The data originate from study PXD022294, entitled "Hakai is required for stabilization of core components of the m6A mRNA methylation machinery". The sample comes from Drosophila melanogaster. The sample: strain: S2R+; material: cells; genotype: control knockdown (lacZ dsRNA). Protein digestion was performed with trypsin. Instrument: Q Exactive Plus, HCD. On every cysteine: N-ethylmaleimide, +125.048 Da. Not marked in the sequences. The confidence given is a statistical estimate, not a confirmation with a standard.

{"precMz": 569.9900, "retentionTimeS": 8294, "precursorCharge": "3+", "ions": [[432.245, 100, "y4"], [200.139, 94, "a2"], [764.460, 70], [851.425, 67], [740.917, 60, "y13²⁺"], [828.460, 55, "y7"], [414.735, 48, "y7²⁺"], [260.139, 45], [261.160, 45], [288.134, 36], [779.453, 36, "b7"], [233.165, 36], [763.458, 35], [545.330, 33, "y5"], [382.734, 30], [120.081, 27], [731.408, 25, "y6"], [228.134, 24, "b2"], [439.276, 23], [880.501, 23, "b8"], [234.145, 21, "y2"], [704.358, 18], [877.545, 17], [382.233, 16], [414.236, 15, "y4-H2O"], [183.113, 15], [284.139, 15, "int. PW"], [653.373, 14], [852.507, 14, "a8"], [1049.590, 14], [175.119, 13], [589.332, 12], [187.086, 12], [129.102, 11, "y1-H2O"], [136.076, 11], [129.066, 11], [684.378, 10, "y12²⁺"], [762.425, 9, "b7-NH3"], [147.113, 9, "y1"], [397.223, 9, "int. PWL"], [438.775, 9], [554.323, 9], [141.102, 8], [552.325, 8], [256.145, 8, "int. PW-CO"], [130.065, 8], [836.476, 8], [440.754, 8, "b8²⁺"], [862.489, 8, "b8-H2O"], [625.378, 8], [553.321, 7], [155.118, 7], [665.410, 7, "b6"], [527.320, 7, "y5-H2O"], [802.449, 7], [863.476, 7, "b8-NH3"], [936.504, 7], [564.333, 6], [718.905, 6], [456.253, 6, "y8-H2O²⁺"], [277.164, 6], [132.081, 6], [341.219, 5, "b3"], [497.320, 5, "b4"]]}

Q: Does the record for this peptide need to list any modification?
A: None.

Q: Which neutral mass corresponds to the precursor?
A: Evaluating 3 × (m/z − 1.00728) gives 1706.948 Da.

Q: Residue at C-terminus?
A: The residue is lysine (K).

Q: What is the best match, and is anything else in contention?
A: NLLRPANTPWLPTSK
ID confidence: 0.99

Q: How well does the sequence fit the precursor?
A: Calculated m/z 569.9895 implies an error of +0.8 ppm.

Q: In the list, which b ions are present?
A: b2, b3, b4, b6, b7 and b8.